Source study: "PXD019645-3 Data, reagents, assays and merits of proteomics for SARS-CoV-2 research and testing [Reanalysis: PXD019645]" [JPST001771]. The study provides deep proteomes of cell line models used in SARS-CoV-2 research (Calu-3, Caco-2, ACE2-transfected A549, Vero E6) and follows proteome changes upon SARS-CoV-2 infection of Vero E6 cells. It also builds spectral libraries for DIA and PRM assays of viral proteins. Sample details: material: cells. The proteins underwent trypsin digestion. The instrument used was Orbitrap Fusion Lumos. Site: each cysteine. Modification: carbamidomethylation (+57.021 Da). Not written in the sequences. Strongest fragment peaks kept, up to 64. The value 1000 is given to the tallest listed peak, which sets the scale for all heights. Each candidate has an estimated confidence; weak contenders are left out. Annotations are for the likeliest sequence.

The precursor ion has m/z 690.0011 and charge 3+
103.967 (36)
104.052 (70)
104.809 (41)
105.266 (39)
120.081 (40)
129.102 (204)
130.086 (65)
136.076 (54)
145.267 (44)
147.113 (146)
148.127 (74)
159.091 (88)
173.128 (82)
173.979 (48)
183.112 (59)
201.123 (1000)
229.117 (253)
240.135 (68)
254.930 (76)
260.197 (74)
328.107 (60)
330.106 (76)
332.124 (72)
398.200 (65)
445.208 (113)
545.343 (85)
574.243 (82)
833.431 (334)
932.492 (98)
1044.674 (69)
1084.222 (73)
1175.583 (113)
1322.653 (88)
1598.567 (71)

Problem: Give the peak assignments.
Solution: y1 +K at 147.113, y2 +L at 260.197, y4 +WV at 545.343, y6 +CQ at 833.431, y7 +V at 932.492, y9 +DQ at 1175.583, y10 +F at 1322.653, b2 +DL at 229.117, y1-H2O at 129.102, y1-NH3 at 130.086, a2 at 201.123, int. VCQW at 574.243, imm M at 104.052, imm F at 120.081, imm W at 159.091

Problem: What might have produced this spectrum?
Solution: DLMEEKFDQVCQWVLK
Assignment confidence: 99%
Runners-up: none

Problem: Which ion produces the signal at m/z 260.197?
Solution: m/z 260.197 represents y2, namely the last 2 residues (LK), charge 1+.